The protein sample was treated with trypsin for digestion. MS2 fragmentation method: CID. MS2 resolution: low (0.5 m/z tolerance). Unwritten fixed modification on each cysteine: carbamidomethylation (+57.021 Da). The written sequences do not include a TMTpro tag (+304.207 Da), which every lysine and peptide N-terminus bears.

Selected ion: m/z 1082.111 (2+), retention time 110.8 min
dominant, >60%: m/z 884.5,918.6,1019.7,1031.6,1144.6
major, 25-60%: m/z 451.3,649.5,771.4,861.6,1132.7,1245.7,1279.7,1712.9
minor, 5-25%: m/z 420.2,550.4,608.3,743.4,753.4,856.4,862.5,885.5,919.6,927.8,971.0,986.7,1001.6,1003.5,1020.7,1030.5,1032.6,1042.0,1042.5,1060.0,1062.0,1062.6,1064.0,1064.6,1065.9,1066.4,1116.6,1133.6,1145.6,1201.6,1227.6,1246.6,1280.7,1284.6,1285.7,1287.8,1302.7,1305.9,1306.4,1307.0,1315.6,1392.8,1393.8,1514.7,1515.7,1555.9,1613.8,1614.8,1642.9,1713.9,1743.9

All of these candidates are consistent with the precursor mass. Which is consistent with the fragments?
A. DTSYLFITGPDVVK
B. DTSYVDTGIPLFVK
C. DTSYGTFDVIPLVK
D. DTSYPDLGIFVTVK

Which one? A, DTSYLFITGPDVVK. Ion types: b and y; matched: 23 for A, 12 for B, 11 for C and 11 for D.

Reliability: 99%
Annotation:
ion	m/z
b1	420.2
y1	451.3
y2	550.4
b3	608.3
y3	649.5
a4	743.4
b4-H2O	753.4
b4	771.4
a5	856.4
y5	861.6
y5 13C	862.5
b5	884.5
b5 13C	885.5
y6	918.6
y6 13C	919.6
y7-H2O	1001.6
a6	1003.5
y7	1019.7
y7 13C	1020.7
b6	1031.6
b6 13C	1032.6
a7	1116.6
y8	1132.7
y8 13C	1133.6
b7	1144.6
b7 13C	1145.6
b8-H2O	1227.6
b8	1245.7
b8 13C	1246.6
y9	1279.7
y9 13C	1280.7
b9-H2O	1284.6
b9	1302.7
y10	1392.8
y10 13C	1393.8
b11	1514.7
b11 13C	1515.7
y11	1555.9
b12	1613.8
b12 13C	1614.8
y12	1642.9
b13	1712.9
b13 13C	1713.9
y13	1743.9